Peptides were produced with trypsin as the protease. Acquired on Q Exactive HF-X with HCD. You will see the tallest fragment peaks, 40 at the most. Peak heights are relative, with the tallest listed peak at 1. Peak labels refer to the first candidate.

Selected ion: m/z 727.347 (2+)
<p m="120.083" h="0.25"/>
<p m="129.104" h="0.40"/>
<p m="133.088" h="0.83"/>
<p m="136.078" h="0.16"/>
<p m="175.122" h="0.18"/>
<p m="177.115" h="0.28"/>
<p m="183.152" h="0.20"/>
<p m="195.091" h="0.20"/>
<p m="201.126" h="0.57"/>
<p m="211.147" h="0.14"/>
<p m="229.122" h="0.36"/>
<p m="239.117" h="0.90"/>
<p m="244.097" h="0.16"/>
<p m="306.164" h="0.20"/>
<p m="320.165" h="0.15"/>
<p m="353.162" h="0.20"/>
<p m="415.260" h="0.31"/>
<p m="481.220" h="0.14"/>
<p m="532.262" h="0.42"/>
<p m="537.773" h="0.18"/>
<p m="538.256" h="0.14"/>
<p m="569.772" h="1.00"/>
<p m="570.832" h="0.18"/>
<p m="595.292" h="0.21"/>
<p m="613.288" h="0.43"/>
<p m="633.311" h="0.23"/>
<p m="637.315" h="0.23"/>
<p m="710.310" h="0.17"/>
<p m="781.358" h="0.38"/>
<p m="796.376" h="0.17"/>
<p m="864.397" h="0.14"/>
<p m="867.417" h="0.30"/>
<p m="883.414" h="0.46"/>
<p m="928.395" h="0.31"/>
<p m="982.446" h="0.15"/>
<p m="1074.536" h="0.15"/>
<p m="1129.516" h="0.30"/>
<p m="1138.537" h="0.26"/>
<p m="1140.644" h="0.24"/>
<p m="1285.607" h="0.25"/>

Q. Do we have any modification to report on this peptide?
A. Yes, it carries oxidation on M6.

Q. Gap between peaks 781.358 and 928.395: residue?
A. The step is 147.037; methionine (M) with oxidation has residue mass 147.035 and matches it.

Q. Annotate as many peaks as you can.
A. 175.12 (y1 +R), 595.29 (y5), 781.36 (y7 +AD), 928.40 (y8 +M[+15.9949]), 1138.54 (y10 +PL), 569.77 (y10++), 613.29 (y11++ +S), 229.12 (b2 +DI), 864.40 (y8-CH4SO), 1074.54 (y10-CH4SO), 537.77 (y10-CH4SO++), 201.13 (a2), 244.10 (internal ADG), 136.08 (imm. Y)

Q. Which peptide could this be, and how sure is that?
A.
1) DISPLM[+15.9949]ADGEAYR	almost certain, 99%

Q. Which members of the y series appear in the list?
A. y1, y5, y7, y8, y10 and y11.

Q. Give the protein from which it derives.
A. Adenine phosphoribosyltransferase (apt, A0A2R8A0D0, Carnobacterium divergens), residues 22 to 34.